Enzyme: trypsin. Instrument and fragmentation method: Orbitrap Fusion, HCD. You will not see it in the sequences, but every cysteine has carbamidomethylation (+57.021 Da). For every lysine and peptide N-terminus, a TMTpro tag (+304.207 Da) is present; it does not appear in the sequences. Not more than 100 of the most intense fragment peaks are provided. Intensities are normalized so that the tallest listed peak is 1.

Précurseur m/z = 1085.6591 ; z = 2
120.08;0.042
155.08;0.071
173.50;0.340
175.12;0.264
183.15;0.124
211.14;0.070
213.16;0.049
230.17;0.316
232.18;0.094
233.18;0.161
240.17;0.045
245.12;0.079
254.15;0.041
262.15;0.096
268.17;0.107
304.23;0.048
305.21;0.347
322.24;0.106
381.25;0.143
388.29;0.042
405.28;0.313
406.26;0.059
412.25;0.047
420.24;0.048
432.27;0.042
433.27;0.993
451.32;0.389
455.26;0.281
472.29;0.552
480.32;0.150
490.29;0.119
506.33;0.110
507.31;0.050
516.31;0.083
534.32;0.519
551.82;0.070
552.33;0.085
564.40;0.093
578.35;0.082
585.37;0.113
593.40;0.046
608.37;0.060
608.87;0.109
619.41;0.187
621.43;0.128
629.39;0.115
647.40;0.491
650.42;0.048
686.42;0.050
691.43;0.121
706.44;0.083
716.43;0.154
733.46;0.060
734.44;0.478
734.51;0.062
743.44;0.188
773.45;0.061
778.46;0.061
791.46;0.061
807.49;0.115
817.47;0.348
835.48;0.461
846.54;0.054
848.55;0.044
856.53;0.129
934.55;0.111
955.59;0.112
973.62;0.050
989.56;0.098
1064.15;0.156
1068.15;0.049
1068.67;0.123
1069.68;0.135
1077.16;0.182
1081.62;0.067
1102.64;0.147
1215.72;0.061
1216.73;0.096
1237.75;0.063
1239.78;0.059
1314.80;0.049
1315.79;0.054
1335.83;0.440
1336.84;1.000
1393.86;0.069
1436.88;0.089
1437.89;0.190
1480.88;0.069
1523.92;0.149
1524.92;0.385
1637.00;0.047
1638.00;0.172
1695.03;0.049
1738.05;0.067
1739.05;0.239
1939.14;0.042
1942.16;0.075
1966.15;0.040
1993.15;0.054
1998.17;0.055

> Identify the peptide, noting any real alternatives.
QTLSTPGIIVLGTIPISR
Assignment confidence: confident
Alternatives: n/a

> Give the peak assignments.
155.08  int(PG)
175.12  y1
183.15  int(IP-28)
211.14  int(IP)
213.16  int(IV)
245.12  y2-17
262.15  y2
268.17  int(PGI)
305.21  cleaved tag
381.25  int(PGII)
405.28  a1
433.27  b1
455.26  y4-17
472.29  y4
480.32  int(PGIIV)
506.33  a2
516.31  b2-18
534.32  b2
585.37  y5
593.40  int(PGIIVL)
619.41  a3
629.39  b3-18
647.40  b3
686.42  y6
706.44  a4
716.43  b4-18
734.44  b4
743.44  y7
807.49  a5
817.47  b5-18
835.48  b5
856.53  y8
955.59  y9
989.56  b7
1068.67  y10
1069.68  y10+i
1077.16  precursor-17^2
1102.64  b8
1215.72  b9
1314.80  b10
1315.79  b10+i
1335.83  y13
1436.88  y14
1523.92  y15
1637.00  y16
1738.05  y17

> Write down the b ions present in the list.
b1, b2, b3, b4, b5, b7, b8, b9 and b10.